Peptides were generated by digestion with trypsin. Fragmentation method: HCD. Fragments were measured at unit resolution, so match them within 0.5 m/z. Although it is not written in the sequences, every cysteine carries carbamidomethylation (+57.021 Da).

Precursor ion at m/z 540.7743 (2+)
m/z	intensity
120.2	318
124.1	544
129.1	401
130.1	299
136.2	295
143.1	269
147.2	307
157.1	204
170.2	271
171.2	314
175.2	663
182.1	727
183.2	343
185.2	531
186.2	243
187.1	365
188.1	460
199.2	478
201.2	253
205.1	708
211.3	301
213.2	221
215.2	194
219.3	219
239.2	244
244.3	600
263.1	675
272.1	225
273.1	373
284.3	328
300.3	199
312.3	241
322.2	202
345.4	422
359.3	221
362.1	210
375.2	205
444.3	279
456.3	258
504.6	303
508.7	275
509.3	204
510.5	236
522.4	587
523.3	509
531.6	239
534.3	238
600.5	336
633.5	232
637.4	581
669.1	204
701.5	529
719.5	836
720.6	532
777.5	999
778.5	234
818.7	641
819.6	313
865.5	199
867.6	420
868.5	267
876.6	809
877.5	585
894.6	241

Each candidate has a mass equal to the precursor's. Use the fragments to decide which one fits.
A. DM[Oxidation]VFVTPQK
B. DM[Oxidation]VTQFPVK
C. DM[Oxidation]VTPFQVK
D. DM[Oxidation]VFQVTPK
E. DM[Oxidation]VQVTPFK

Best fit: D

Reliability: 99%
Assigned peaks:
719.5,y6+
263.1,b2+
818.7,y7+
244.3,y2+
637.4,b5+
345.4,y3+
120.2,immonium F
819.6,y7+ 13C
147.2,y1+
444.3,y4+
362.1,b3+
509.3,b4+